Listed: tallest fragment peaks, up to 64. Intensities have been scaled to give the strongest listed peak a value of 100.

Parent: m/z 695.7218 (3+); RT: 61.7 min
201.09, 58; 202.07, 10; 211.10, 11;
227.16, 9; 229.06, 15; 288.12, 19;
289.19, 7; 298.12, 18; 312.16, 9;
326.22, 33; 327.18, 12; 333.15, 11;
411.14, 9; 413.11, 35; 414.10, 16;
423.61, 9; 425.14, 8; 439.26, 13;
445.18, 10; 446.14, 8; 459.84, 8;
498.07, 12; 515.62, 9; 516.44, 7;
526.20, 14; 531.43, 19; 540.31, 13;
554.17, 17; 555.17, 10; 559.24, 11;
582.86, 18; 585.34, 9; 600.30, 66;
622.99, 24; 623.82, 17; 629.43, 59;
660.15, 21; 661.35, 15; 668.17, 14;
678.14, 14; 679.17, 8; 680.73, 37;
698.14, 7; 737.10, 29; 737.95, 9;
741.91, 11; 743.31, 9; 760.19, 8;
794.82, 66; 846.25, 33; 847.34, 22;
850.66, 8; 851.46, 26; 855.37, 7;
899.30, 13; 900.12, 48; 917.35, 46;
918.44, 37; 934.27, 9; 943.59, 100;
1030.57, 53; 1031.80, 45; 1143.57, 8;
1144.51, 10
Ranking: unidentified
Measured neutral mass: 2084.144 Da

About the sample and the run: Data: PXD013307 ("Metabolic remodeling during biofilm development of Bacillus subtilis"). Taxon: Bacillus subtilis subsp. subtilis NCIB 3610 = ATCC 6051 = DSM 10. Experimental condition: strain: NCIB 3610; material: pellicle biofilm cells; time: 28 h. Proteolysis was carried out with trypsin. How were the ions fragmented? By HCD. Fragment m/z values are accurate only to about 0.5.